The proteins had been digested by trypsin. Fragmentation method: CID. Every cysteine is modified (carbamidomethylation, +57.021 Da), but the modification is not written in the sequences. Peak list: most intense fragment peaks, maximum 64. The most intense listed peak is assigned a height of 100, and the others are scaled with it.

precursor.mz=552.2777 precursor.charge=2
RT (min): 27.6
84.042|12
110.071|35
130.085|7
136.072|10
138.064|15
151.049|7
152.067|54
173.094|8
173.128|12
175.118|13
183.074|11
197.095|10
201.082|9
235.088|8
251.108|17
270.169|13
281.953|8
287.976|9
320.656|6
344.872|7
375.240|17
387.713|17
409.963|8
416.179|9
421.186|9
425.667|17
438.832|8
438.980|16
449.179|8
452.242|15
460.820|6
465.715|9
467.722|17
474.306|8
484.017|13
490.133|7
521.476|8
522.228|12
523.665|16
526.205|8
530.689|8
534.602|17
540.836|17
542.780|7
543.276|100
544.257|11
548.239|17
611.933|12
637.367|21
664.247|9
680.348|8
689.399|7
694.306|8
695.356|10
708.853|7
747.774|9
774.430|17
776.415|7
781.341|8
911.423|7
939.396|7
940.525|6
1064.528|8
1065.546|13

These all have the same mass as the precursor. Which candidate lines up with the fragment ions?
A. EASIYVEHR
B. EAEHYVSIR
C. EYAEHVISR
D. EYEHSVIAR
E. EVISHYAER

Option B: EAEHYVSIR. Matched b and y ions by option: 2 for A, 7 for B, 3 for C, 1 for D and 1 for E.

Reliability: 0.99
Annotated peaks: 110.071 imm. H, 173.094 a2, 175.118 y1, 183.074 b2-18, 375.240 y3, 387.713 y6^2+, 449.179 b4-18, 452.242 y7^2+, 474.306 y4, 543.276 prec-18^2+, 637.367 y5, 774.430 y6, 911.423 b8-18